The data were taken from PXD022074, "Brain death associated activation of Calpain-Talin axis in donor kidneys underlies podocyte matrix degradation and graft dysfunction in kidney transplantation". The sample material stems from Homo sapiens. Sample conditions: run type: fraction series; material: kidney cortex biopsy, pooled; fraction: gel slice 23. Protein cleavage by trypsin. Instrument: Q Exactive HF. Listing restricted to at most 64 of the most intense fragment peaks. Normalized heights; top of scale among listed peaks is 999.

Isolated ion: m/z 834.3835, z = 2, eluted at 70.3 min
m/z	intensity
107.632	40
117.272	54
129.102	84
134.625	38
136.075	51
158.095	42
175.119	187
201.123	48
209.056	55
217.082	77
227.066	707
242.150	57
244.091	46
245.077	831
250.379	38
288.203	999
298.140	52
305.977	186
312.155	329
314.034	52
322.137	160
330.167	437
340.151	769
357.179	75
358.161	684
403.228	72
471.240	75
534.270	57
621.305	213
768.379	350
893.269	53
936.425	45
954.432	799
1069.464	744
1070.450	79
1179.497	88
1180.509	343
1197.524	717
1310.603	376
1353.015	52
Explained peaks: 175.12: y1 +R; 288.20: y2 +L; 403.23: y3 +D; 534.27: y4 +M; 621.31: y5 +S; 768.38: y6 +F; 954.43: y8 +GE; 1069.46: y9 +D; 1197.52: y10 +Q; 1310.60: y11 +L; 245.08: b2 +[Acetyl]-DS; 358.16: b3 +L; 471.24: b4 +L; 158.10: y1-17; 936.43: y8-18; 1179.50: y10-18; 1180.51: y10-17; 227.07: b2-18; 340.15: b3-18; 217.08: a2; 330.17: a3; 201.12: int. SL; 242.15: int. LQ; 244.09: int. QD; 357.18: int. LQD
Suggested sequence: [Acetyl]-DSLLQDGEFSMDLR (strong)
PTMs: acetylation on the N-terminus | Chemical formula: C70H110N18O27S | Calculated mass: 1666.7509 Da | Explained intensity: 87% | Backbone bonds with an ion: 11 of 13 | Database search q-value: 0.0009 | From protein: Profilin-1 (PFN1, P07737) | Protein's organism: Homo sapiens